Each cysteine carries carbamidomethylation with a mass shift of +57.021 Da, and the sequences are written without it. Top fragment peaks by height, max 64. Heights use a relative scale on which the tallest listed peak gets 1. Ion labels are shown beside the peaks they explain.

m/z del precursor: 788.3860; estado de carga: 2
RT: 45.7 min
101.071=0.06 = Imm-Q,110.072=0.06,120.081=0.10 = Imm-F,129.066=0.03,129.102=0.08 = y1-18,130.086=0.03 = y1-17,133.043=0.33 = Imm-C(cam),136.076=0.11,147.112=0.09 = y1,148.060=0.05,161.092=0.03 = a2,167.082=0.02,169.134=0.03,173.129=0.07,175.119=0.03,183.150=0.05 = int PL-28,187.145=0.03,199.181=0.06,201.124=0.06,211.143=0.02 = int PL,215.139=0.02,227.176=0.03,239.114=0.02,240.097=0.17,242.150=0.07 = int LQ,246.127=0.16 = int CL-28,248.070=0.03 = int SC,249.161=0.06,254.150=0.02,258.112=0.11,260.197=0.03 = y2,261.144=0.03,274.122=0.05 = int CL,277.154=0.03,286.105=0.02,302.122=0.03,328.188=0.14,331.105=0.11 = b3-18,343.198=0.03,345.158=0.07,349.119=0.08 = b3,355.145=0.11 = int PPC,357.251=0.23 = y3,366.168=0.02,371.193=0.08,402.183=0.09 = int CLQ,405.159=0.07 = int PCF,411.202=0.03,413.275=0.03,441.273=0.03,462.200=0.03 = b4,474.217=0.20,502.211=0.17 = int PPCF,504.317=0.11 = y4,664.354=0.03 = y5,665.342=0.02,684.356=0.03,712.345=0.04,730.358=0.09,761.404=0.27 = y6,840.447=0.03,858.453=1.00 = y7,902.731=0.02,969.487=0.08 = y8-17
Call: TSCLQQPPCFPLK
Posterior probability: 99%
Mods: only the fixed ones
Chemical formula: C69H110N18O20S2
Calculated mass: 1574.7585 Da
Precursor mass error: -0.7 ppm
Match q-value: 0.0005
From protein: Myeloperoxidase (Mpo, P11247)
Residues: 257-269
Order not fixed by the main ion series: T1-C3

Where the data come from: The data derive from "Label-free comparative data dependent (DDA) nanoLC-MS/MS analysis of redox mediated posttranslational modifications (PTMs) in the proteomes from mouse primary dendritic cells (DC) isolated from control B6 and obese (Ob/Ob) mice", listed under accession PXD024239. The sample material stems from Mus musculus. Splenic dendritic cells (Flt3-L expanded) lysed; reduced (TCEP), alkylated (iodoacetamide), digested with Lys-C, trypsin and Glu-C; C18 desalted. Easy nLC 1000, 120 min gradient, Q Exactive HF positive DDA top15 HCD; technical duplicates. Peptides were generated by digestion with trypsin. Note that the instrument was Q Exactive HF.